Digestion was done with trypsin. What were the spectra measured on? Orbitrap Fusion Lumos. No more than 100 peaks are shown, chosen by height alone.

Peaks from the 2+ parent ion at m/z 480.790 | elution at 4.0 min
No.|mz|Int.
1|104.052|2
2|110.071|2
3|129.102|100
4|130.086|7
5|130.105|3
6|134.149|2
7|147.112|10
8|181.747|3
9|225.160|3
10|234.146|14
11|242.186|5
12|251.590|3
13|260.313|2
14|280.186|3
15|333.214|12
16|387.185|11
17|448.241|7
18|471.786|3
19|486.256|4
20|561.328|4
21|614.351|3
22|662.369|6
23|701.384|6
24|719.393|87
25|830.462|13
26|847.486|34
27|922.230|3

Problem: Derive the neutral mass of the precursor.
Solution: From (m/z − 1.00728) × 2 we get 959.565 Da.

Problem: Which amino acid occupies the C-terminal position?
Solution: Lysine (K)

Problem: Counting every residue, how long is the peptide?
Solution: 9 residues in total.

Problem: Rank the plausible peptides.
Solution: LKGTIDVSK 0.99

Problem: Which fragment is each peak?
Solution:
- y1, 147.112
- y2, 234.146
- y3, 333.214
- y4, 448.241
- y5, 561.328
- y6, 662.369
- y7, 719.393
- y8, 847.486
- b2, 242.186
- y1-H2O, 129.102
- y1-NH3, 130.086
- y7-H2O, 701.384
- y8-NH3, 830.462
- b2-NH3, 225.160
- prec-H2O++, 471.786
- int. GTID, 387.185
- y1-H2O M+1, 130.105

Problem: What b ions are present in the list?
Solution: b2.

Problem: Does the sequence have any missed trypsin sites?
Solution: Yes, 1; the enzyme did not cut after K2.

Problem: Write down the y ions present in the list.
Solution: y1, y2, y3, y4, y5, y6, y7 and y8.

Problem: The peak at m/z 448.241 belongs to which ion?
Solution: It is y4 at m/z 448.241: the last 4 residues (DVSK), charge 1+.